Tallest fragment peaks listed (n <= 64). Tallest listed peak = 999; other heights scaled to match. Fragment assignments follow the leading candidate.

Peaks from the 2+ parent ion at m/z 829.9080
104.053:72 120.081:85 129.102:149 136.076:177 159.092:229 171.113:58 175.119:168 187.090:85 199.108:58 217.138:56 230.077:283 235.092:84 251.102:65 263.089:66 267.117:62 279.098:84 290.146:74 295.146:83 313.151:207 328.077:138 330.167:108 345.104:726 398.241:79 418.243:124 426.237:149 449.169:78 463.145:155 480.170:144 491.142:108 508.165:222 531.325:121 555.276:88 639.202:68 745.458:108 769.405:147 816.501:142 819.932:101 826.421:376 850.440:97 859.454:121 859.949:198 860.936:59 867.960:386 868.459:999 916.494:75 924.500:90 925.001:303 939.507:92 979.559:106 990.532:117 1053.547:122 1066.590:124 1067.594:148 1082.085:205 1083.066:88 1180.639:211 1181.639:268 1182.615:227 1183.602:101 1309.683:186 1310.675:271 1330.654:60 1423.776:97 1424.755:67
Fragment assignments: 120.081 [imm F], 136.076 [imm Y], 175.119 [y1], 330.167 [b3], 769.405 [y6], 826.421 [y7], 939.507 [y8], 1053.547 [y9]
Plausible peptides:
* TDLFENIGFNVAYR (very likely, 90%)
Formula: C76H111N19O23; Theoretical neutral mass: 1657.8100 Da; Precursor error: -5.2 ppm; Bonds covered: 6 of 13; Protein: TonB-dependent receptor (Celly_1047, F0RES1); Position in protein: 850-863; Species: Cellulophaga lytica; Order not fixed by the main ion series: T1-L3, F4-E5, F9-Y13
Looks chimeric with: DNDYMLPTNLENSYATLLKDR [z=3] - 230.077 [b2], 290.146 [y2], 345.104 [b3], 418.243 [y3], 508.165 [b4], 531.325 [y4], 745.458 [y6], 979.559 [y8], 1066.590 [y9], 1180.639 [y10], 1309.683 [y11]

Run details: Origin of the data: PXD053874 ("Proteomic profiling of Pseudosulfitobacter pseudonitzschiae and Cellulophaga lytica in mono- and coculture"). Species listed for the study: Cellulophaga lytica and Pseudosulfitobacter pseudonitzschiae. Sample details: material: cells from agar colonies; medium: RMAR agar (1.2% agar). Digested with trypsin. Instrument: Orbitrap Exploris 480 (fragmentation by HCD).